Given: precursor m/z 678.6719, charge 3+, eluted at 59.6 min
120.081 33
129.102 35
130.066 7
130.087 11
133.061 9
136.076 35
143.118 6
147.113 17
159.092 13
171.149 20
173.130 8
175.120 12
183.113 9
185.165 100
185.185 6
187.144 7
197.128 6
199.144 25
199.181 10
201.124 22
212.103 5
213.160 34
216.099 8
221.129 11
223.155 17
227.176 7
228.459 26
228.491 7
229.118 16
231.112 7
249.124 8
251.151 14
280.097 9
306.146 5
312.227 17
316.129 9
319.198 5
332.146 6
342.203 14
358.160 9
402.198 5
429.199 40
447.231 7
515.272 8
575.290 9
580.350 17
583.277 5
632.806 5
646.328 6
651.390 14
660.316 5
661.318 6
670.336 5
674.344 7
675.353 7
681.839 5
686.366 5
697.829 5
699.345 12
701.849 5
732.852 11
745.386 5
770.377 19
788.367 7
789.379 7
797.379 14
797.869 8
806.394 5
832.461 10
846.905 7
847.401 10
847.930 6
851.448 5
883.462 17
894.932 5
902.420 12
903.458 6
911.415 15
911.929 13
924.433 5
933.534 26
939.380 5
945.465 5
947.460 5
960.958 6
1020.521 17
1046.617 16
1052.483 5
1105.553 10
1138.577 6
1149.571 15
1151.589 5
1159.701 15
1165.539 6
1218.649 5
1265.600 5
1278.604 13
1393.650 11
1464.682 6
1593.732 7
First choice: LVEVEWEEHLARNPPTD
Estimated confidence: 0.99
Mods: none
Chemical formula: C90H136N24O30
Theoretical neutral mass: 2032.9854 Da
Precursor mass error: +4.2 ppm
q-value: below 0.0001
From protein: Interferon-stimulated 20 kDa exonuclease-like 2 (ISG20L2, Q9H9L3)
Location: 337-353
Order not shown by the fragments: R12-N13, P15-D17
Ions assigned:
185.17,a2
429.20,y4
213.16,b2
770.38,y7
883.46,y8
1020.52,y9
1149.57,y10
911.42,y15^2
342.20,b3
797.38,y13^2
159.09,imm W
1278.60,y11
699.35,y6
902.42,y15-H2O^2
732.85,y12^2
847.40,y14^2 iso1
575.29,y10^2
358.16,internal EVE
788.37,y13-H2O^2
846.91,y14^2
1593.73,y13
1464.68,y12
332.15,y3
960.96,y16^2
632.81,b10^2

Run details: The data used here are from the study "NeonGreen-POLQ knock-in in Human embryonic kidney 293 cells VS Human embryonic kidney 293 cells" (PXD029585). The sample was obtained from Homo sapiens. Recorded for this sample: strain: HEK-293T; material: nuclear extract; extract: mNeonGreen-Trap immunoprecipitation. enzyme=trypsin. The instrument in this experiment was Orbitrap Exploris 480; ions were fragmented by HCD.